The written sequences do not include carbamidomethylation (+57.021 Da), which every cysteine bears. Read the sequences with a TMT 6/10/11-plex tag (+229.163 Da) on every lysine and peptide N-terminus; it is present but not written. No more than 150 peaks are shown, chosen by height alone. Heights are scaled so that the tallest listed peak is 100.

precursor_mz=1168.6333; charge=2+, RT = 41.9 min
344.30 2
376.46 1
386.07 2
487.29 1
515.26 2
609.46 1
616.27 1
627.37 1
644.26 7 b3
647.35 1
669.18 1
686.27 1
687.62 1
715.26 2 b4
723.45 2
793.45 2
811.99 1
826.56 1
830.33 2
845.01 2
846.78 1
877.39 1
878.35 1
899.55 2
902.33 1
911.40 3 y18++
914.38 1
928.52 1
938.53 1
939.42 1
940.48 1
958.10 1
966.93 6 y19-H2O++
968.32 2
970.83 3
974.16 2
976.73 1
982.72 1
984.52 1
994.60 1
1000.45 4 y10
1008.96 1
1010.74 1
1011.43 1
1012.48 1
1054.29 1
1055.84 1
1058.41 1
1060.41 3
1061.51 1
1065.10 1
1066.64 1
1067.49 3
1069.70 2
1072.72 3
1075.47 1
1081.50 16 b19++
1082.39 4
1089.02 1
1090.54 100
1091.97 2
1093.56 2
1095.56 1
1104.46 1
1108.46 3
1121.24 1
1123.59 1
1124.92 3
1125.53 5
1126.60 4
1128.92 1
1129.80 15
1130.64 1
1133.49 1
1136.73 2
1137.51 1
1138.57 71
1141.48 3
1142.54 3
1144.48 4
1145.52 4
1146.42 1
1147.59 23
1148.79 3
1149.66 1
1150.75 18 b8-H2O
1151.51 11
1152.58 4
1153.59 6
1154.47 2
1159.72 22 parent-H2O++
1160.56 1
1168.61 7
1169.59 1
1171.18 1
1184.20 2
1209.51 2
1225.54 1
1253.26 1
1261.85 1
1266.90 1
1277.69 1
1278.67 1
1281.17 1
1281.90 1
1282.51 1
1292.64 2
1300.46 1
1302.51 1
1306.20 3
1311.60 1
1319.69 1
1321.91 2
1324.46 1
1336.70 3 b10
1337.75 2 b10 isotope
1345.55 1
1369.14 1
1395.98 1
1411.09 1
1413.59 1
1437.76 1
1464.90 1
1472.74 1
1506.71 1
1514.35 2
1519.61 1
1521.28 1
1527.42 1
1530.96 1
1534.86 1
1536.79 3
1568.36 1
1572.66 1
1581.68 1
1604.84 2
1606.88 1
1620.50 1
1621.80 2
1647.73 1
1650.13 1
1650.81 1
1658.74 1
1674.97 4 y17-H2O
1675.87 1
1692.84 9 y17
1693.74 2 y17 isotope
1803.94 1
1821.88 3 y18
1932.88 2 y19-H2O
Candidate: REEAPSLRPAPPPISGGGYR [99%]
PTMs: only the fixed ones | Elemental formula: C100[13C]4H167N30[15N]O30 | Monoisotopic mass: 2335.2600 Da | Error: -3.4 ppm | Matched intensity: 19% | Species: Homo sapiens | Precursor neutral mass: 2335.252 Da | Residues whose order the peaks leave open: R1-E2, P5-A10, P11-Y19

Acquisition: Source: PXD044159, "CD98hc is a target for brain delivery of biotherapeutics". The material is from Homo sapiens. The proteins underwent trypsin digestion. Data were collected with CID fragmentation on Orbitrap Fusion. Low-resolution MS/MS; allow 0.5 m/z on fragment masses.